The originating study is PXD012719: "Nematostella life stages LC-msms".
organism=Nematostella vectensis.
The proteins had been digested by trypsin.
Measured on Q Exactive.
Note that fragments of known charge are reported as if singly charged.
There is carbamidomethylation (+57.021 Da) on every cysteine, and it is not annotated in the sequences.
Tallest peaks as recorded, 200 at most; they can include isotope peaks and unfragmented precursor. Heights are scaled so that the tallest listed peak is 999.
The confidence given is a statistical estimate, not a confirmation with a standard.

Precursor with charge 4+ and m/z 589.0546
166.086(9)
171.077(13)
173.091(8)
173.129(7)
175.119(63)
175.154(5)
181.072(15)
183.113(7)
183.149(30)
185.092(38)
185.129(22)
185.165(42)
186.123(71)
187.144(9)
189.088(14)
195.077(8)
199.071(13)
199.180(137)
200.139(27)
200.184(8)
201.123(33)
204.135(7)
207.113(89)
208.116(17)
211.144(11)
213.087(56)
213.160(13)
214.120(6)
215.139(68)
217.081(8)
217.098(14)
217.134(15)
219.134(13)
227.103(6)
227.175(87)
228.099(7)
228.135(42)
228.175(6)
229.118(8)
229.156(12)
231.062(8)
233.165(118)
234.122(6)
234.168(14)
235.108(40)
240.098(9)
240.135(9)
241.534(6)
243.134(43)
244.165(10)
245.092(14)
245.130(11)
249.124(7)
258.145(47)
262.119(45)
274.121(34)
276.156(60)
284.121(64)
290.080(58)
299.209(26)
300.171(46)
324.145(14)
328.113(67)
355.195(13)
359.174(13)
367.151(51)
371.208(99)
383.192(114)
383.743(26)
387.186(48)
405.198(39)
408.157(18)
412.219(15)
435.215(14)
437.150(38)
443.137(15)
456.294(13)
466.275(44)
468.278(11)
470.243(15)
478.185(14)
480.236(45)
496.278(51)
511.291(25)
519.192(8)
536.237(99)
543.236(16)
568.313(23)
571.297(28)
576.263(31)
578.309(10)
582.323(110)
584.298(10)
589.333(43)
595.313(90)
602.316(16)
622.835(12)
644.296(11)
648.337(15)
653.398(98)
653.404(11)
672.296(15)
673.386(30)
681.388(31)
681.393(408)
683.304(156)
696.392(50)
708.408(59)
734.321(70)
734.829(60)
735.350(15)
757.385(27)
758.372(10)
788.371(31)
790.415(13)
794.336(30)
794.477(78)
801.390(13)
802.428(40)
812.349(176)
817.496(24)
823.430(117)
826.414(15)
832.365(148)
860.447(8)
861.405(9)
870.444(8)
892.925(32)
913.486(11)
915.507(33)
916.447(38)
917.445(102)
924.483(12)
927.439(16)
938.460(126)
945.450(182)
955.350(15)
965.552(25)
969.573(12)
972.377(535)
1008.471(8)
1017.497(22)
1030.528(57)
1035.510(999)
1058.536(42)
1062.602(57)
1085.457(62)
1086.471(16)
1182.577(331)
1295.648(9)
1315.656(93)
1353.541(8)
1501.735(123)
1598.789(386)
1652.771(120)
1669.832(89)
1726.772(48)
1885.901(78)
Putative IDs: {"TSGKVEDDLIIFPDDIEYKR": "almost certain, 99%"}
Theoretical neutral mass: 2352.1849 Da
Protein: Pru domain-containing protein (NEMVEDRAFT_v1g108425, A7S841)
Taxon: Nematostella vectensis
Measured neutral mass: 2352.189 Da
Peak annotations:
ion	m/z
y1	175.119
y3	466.275
y4	595.313
y5	708.408
y6	823.430
y6(2+)	412.219
y7	938.460
y8	1035.510
y9	1182.577
y10	1295.648
y10(2+)	648.337
b2	189.088
b6	602.316
b7(2+)	359.174
b8	832.365
b9	945.450
b10	1058.536
y8-H2O	1017.497
b2-H2O	171.077
b3-H2O	228.099
b5-H2O(2+)	228.135
b6-H2O	584.298
b9-H2O	927.439
b14-NH3(2+)	757.385
int. PDD	328.113